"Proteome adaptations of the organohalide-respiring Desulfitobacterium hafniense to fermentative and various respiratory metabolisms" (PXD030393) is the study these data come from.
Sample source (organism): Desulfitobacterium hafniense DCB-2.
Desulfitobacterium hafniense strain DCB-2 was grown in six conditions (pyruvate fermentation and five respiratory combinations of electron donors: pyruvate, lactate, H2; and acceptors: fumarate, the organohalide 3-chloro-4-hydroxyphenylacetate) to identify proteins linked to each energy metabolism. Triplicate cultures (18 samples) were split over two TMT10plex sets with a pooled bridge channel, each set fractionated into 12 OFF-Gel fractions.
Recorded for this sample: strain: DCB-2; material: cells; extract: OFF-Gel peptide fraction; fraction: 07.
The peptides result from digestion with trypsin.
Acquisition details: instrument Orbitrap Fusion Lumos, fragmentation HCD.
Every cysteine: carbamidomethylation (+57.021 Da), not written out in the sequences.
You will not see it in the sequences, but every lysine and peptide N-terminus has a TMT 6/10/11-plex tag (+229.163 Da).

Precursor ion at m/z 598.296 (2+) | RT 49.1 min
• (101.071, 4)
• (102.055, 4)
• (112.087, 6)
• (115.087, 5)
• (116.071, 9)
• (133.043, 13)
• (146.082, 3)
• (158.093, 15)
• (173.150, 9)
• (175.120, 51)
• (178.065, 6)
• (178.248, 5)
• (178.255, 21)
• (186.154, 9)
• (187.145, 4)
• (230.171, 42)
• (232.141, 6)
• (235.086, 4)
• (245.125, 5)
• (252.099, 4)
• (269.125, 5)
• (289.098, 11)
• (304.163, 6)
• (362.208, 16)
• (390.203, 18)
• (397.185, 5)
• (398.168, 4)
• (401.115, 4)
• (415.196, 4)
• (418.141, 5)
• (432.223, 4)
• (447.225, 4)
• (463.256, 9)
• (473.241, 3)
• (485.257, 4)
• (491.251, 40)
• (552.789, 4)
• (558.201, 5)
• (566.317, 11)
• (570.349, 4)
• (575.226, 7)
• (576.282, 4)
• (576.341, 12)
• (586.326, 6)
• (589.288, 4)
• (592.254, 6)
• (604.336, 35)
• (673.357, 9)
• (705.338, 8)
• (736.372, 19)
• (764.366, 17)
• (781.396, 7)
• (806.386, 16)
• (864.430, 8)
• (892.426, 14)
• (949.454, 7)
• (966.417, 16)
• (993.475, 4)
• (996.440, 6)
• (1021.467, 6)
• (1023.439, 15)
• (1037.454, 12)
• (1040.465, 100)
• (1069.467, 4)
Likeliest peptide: CTLCQER
Probability correct: 0.99
PTMs: only the fixed ones; Formula: C44[13C]4H83N14[15N]O16S2; Bonds covered: 6 of 6; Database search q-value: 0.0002; Source protein: 4Fe-4S ferredoxin iron-sulfur binding domain protein (Dhaf_3152, B8G1C2); Position in protein: 115-121; Observed mass: 1194.577 Da
Ions assigned:
- 175.120: y1
- 304.163: y2
- 432.223: y3
- 592.254: y4
- 705.338: y5
- 806.386: y6
- 390.203: b1
- 491.251: b2
- 604.336: b3
- 764.366: b4
- 892.426: b5
- 1021.467: b6
- 158.093: y1-NH3
- 415.196: y3-NH3
- 575.226: y4-NH3
- 473.241: b2-H2O
- 586.326: b3-H2O
- 362.208: a1
- 463.256: a2
- 576.341: a3
- 736.372: a4
- 864.430: a5
- 993.475: a6
- 589.288: prec-H2O(2+)
- 289.098: CQ internal
- 418.141: CQE internal
- 101.071: immonium Q
- 102.055: immonium E
- 112.087: immonium R-NH3
- 133.043: immonium C(cam)
- 230.171: intact tag